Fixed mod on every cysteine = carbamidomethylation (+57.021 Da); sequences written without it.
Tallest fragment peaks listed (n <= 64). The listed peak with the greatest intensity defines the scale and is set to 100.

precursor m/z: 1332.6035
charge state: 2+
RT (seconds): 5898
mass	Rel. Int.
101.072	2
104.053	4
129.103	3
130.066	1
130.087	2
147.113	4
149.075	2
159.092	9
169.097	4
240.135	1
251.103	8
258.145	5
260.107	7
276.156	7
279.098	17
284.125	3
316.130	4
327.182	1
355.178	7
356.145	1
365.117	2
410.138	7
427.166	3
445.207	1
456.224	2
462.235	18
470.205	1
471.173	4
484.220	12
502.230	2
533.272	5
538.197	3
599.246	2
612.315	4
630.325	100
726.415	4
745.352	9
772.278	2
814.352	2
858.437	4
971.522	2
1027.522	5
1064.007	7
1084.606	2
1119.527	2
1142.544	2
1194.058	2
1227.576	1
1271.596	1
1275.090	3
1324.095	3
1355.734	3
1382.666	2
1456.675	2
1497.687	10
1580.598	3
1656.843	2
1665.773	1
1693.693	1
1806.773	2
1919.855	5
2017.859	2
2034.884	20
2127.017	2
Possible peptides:
1. DYMQPEEDWDRDLLLDPAWEK (secure, 99%)
Calculated monoisotopic mass: 2663.1850 Da | Share of listed intensity explained: 86% | Bonds covered: 15 of 20 | Protein: Alpha-actinin-1 (ACTN1, P12814) | Organism: Homo sapiens | Measured neutral mass: 2663.192 Da
Fragment annotation: 630.325 is y5; 2034.884 is b16; 462.235 is y3; 279.098 is b2; 484.220 is internal PAWE; 745.352 is y6; 159.092 is W immonium; 251.103 is a2; 410.138 is b3; 355.178 is internal PAW; 1064.007 is y17++; 276.156 is y2; 260.107 is internal MQ; 258.145 is y2-H2O; 1919.855 is b15; 533.272 is y4; 471.173 is internal PEED; 147.113 is y1; 612.315 is y5-H2O; 316.130 is internal WE; 169.097 is internal PA; 104.053 is M immonium; 858.437 is y7; 1355.734 is y11; 1324.095 is p-NH3++; 1275.090 is y20++; 1580.598 is b12; 129.103 is y1-H2O; 284.125 is internal DPA; 538.197 is b4; 971.522 is y8; 2127.017 is y17; 1806.773 is b14; 1084.606 is y9; 130.087 is y1-NH3; 1656.843 is y13; 772.278 is internal PEEDWD; 1119.527 is y18-NH3++; 101.072 is Q immonium; 2017.859 is b16-NH3; 470.205 is internal DPAW; 1693.693 is b13; 445.207 is y3-NH3; 356.145 is internal PEE

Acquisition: Sample origin: Homo sapiens. The sample: material: bladder tissue; method: LC-MS/MS, Q Exactive HF. Ion dissociation was performed by HCD.